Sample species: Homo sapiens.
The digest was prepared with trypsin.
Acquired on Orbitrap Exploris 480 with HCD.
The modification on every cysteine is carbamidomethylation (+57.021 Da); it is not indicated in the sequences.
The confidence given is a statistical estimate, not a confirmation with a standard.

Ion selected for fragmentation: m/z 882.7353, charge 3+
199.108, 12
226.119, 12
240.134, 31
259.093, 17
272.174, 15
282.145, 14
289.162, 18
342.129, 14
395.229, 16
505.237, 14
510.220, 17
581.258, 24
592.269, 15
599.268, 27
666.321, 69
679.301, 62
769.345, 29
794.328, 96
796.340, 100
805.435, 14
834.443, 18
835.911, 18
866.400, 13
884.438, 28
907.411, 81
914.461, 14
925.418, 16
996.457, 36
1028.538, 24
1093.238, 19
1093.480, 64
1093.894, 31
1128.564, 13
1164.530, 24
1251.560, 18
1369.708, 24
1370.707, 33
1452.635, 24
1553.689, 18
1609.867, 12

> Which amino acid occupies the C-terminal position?
R (arginine).

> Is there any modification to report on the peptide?
No.

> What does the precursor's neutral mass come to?
It is 2645.184 Da, since (m/z − 1.00728) × 3 gives that value.

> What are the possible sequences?
EETPAAPTPAGATGGSSAWLDSSSENR (99%)

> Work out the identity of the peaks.
199.108 (int TP), 226.119 (int PAG), 240.134 (int PAA), 259.093 (b_2), 289.162 (y_2), 342.129 (b_3-18), 505.237 (y_4), 510.220 (b_5-18), 581.258 (b_6-18), 592.269 (y_5), 599.268 (b_6), 679.301 (y_6), 794.328 (y_7), 907.411 (y_8), 925.418 (y_19^2), 1164.530 (y_10), 1251.560 (y_11), 1452.635 (y_14)